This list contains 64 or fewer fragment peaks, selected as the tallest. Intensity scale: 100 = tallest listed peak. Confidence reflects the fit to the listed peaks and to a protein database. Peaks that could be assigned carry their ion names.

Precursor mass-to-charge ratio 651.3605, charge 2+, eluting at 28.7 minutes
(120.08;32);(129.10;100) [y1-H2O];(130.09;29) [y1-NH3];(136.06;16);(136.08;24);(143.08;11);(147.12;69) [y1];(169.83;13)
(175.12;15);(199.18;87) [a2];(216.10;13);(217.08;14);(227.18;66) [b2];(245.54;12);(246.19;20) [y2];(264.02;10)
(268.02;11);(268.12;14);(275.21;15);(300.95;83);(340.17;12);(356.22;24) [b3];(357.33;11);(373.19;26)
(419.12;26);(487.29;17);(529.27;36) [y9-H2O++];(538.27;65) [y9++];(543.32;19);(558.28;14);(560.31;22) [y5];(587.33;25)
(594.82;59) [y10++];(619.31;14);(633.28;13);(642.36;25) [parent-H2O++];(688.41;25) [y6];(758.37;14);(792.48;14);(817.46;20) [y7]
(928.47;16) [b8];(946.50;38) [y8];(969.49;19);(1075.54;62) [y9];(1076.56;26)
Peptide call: LLEEEKGEQVK
Chance of being right: 99%
PTMs: none | Formula: C56H96N14O21 | Share of listed intensity explained: 59% | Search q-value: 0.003 | Protein: Thioredoxin (trxA, A0A2R8A1R7) | Protein positions: 40-50 | Species: Carnobacterium divergens | Peptide ends: one end was not made by the enzyme

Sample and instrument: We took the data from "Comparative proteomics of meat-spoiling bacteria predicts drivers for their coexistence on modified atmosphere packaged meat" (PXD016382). Digestion: trypsin. Instrument: Q Exactive HF-X, HCD.